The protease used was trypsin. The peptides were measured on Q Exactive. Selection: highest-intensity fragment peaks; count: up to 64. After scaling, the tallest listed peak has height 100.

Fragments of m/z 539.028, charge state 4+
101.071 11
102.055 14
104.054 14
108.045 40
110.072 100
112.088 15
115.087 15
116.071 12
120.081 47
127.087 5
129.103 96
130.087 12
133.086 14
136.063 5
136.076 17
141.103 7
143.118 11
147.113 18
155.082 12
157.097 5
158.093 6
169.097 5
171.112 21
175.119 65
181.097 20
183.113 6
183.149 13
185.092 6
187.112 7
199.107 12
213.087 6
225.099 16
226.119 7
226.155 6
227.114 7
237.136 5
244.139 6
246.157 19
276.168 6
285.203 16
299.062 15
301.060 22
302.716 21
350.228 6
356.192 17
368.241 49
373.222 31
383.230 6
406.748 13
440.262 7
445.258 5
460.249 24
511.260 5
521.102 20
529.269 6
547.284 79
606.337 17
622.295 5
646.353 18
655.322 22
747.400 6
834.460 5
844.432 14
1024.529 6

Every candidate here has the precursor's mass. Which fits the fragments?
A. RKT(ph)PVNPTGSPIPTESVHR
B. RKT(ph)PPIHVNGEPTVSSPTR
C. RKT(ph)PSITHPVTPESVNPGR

Candidate B, RKT(ph)PPIHVNGEPTVSSPTR.

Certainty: 99%
Assigned peaks: 102.055 -> immonium E, 110.072 -> immonium H, 112.088 -> immonium R-NH3, 157.097 -> internal SP-CO, 158.093 -> y1-NH3, 171.112 -> internal PT-CO, 175.119 -> y1, 181.097 -> internal PT-H2O, 185.092 -> internal SP, 187.112 -> y3^2, 199.107 -> internal PT, 225.099 -> b3-NH3^2, 237.136 -> internal HV, 276.168 -> y2, 285.203 -> b2, 356.192 -> y3-NH3, 368.241 -> b3-H3PO4, 373.222 -> y3, 406.748 -> b7-H3PO4^2, 445.258 -> internal PPIH, 460.249 -> y4, 529.269 -> y5-H2O, 547.284 -> y5, 606.337 -> b11-H3PO4^2, 646.353 -> y6, 655.322 -> b11^2, 747.400 -> y7, 844.432 -> y16^2